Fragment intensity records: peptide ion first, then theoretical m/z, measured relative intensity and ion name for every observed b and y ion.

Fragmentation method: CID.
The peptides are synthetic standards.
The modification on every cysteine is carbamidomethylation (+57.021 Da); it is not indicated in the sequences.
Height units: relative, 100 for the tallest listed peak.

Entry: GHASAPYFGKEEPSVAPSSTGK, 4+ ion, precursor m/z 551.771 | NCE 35
288.653 37 y(6)++
324.172 20 y(7)++
373.706 7 y(8)++
392.214 2 y(4)
416.193 6 b(8)++
424.194 2 b(5)
465.748 3 y(10)++
479.246 7 y(5)
486.893 7 b(14)+++
507.591 5 y(15)+++
508.751 3 b(10)++
519.916 20 b(15)+++
521.247 9 b(6)
543.595 89 b(16)+++
576.299 100 y(6)
637.794 9 b(12)++
647.336 24 y(7)
684.310 4 b(7)
687.349 2 y(14)++
729.836 32 b(14)++
746.404 4 y(8)
760.883 3 y(15)++
779.370 59 b(15)++
814.889 32 b(16)++

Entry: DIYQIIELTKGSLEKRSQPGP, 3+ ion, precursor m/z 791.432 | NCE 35
229.118 1 b(2)
270.145 5 y(3)
385.219 4 y(7)++
392.182 5 b(3)
506.283 1 y(9)++
520.240 10 b(4)
578.309 5 y(11)++
633.324 12 b(5)
641.337 4 y(6)
642.357 6 y(12)++
692.881 9 y(13)++
737.911 1 b(13)++
746.408 4 b(6)
749.423 24 y(14)++
769.432 8 y(7)
813.944 53 y(15)++
870.486 91 y(16)++
875.451 4 b(7)
898.474 5 y(8)
927.028 65 y(17)++
944.531 3 b(16)++
988.535 4 b(8)
991.057 71 y(18)++
1011.558 3 y(9)
1052.076 40 b(18)++
1072.589 100 y(19)++
1089.583 3 b(9)
1129.131 8 y(20)++
1155.612 5 y(11)

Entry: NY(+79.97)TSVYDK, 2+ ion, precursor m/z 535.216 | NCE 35
262.140 7 y(2)
358.080 58 b(2)
425.203 29 y(3)
459.128 8 b(3)
478.194 5 y(7)++
524.271 6 y(4)
611.304 25 y(5)
645.228 5 b(5)
712.351 100 y(6)
808.291 3 b(6)
923.318 4 b(7)
955.381 11 y(7)

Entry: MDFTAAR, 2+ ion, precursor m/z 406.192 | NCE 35
175.119 8 y(1)
246.156 8 y(2)
247.075 52 b(2)
283.158 4 y(5)++
317.193 22 y(3)
394.143 16 b(3)
418.241 31 y(4)
495.191 7 b(4)
565.309 100 y(5)
566.228 32 b(5)
637.265 3 b(6)
680.336 46 y(6)

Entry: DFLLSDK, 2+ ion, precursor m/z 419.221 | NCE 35
262.140 2 y(2)
263.103 48 b(2)
349.172 21 y(3)
361.708 2 y(6)++
376.187 27 b(3)
462.256 53 y(4)
489.271 10 b(4)
575.340 100 y(5)
576.303 34 b(5)

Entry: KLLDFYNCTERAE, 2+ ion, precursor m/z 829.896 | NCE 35
242.186 1 b(2)
355.270 10 b(3)
375.199 13 y(3)
470.297 39 b(4)
504.241 8 y(4)
578.279 2 b(9)++
605.289 13 y(5)
617.366 11 b(5)
642.800 1 b(10)++
652.764 2 y(10)++
709.306 4 y(11)++
720.851 39 b(11)++
756.369 57 b(12)++
765.320 34 y(6)
765.848 15 y(12)++
780.429 17 b(6)
879.362 46 y(7)
894.472 7 b(7)
1042.426 52 y(8)
1054.503 5 b(8)
1155.550 3 b(9)
1189.494 100 y(9)
1284.593 9 b(10)
1304.521 43 y(10)
1417.605 35 y(11)
1530.689 16 y(12)